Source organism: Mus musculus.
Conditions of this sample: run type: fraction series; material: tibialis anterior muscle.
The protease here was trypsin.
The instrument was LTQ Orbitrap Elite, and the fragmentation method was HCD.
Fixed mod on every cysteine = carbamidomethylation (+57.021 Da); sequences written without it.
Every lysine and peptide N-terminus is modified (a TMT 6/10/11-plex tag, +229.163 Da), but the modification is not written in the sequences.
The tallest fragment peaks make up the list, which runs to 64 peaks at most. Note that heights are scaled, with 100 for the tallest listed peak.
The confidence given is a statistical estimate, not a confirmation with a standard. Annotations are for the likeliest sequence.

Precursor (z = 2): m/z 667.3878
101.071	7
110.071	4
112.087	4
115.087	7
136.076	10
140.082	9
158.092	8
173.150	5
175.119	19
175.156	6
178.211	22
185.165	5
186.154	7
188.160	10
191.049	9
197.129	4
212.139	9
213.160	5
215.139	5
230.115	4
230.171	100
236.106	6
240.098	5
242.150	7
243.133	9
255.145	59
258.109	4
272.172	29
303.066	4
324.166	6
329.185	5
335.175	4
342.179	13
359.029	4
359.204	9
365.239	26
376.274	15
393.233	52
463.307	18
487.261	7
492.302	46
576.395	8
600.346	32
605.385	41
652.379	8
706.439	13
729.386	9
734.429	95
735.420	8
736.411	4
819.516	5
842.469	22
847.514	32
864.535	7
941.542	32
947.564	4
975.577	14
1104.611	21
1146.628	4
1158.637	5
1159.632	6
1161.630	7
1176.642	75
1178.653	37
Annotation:
- y1 +R, 175.119
- y2 +P, 272.172
- y3 +S, 359.204
- y4 +Q, 487.261
- y5 +L, 600.346
- y6 +E, 729.386
- y7 +L, 842.469
- y8 +V, 941.542
- b1 +Y, 393.233
- b2 +V, 492.302
- b3 +L, 605.385
- b4 +E, 734.429
- b5 +L, 847.514
- b6 +Q, 975.577
- y1-NH3, 158.092
- y2-NH3, 255.145
- y3-NH3, 342.179
- a1, 365.239
- a4, 706.439
- a5, 819.516
- int(VL-CO), 185.165
- int(VL), 213.160
- int(LE-CO), 215.139
- int(LQ), 242.150
- int(LE), 243.133
- imm Q, 101.071
- imm R-NH3, 112.087
- imm Y, 136.076
- intact tag, 230.171
Call: YVLELQSPR
Conf.: 0.99
Modified residues: only the fixed ones
Mass error: +0.5 ppm
Intensity explained: 67%
Cleavages seen: 8 of 8
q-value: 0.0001
Source protein: Isoform 2 of PDZ and LIM domain protein 7 (Pdlim7, Q3TJD7-2)
Organism: Mus musculus
Neutral mass: 1332.761 Da